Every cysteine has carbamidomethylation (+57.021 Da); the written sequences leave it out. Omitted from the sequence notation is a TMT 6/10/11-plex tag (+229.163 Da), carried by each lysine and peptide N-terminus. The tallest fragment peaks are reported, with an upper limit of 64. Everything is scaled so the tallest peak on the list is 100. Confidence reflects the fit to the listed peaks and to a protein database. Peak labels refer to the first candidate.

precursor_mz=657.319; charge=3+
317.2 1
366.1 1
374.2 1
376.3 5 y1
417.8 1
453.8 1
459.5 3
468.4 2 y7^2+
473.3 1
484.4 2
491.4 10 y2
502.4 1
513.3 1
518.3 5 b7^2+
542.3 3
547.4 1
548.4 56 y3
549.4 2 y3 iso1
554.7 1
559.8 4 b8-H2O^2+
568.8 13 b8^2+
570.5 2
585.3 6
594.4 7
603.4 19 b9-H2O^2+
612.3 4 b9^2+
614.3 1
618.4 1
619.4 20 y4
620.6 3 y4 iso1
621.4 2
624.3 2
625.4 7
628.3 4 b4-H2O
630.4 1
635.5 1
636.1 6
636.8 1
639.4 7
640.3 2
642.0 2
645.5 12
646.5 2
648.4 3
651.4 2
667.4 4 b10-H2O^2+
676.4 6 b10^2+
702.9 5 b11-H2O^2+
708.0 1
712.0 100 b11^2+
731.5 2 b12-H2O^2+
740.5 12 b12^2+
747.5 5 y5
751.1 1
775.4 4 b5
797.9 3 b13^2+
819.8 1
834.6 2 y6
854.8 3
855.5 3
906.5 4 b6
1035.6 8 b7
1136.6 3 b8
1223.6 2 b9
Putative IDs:
1. AESEEMETSQAGS(fo)K: 90%
Modified residues: formylation on S13
Chemical formula: C74[13C]8H134N18[15N]2O33S
Calculated mass: 1968.9352 Da
Bonds covered: 9 of 13
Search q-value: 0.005
From protein: Heat shock 70 kDa protein 4 (HSPA4, P34932)
Location: 544-557
Observed mass: 1968.935 Da

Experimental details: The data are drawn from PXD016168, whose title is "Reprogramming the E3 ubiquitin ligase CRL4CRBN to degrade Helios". The material is from Homo sapiens. Conditions of this sample: run type: fraction series; strain: Jurkat; material: cells; health: T-cell acute lymphoblastic leukemia cell line; time: 4 hours; tmt channels: vehicle (DMSO) x3, ALV1 1 µM, ALV2 1 µM; fraction: 13. The digesting enzyme was trypsin. Setup: Orbitrap Fusion Lumos, CID. The fragment scans are low resolution (about ±0.5 m/z).